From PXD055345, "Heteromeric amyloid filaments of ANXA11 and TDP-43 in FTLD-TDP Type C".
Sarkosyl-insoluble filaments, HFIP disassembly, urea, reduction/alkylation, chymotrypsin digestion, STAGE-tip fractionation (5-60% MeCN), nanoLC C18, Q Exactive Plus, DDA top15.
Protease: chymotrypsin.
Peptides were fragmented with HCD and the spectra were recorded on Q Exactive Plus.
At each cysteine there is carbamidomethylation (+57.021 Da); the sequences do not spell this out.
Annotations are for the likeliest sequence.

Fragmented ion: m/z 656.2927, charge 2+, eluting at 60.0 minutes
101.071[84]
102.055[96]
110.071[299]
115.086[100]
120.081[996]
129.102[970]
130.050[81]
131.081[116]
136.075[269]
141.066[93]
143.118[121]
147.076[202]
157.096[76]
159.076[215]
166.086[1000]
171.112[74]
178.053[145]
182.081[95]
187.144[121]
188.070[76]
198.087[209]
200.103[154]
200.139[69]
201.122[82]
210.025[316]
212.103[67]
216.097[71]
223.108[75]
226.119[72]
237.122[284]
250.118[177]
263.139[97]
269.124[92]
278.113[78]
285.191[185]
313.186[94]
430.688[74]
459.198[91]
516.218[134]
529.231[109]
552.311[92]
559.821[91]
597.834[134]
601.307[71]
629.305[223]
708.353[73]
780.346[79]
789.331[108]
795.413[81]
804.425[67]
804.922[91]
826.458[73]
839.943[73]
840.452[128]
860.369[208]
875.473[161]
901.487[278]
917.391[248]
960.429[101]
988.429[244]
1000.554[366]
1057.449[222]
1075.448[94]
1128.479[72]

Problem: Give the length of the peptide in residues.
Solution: Residue count: 12.

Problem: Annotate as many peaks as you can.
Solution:
* 166.09 = y(1)
* 237.12 = y(2)
* 278.11 = b(2)
* 516.22 = b(4)
* 629.31 = b(5)
* 789.33 = b(6)
* 860.37 = b(7)
* 430.69 = b(7)^2+
* 917.39 = b(8)
* 459.20 = b(8)^2+
* 988.43 = b(9)
* 1057.45 = b(10)-H2O
* 529.23 = b(10)-H2O^2+
* 1128.48 = b(11)-H2O
* 250.12 = a(2)
* 601.31 = a(5)
* 960.43 = a(9)
* 131.08 = internal AS-CO
* 141.07 = internal AS-H2O
* 159.08 = internal AS
* 198.09 = internal GAS-H2O
* 200.10 = internal AGA
* 216.10 = internal GAS
* 110.07 = Imm-H
* 120.08 = Imm-F
* 136.08 = Imm-Y

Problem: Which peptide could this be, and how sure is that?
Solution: NYTHICAGASAF
Match confidence: confident
Competing matches: none in contention

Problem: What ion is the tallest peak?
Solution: You are looking at y(1) at m/z 166.086, which corresponds to the last residue (F), charge 1+.

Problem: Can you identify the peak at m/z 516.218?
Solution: What appears at m/z 516.218 is b(4), namely the first 4 residues (NYTH), charge 1+.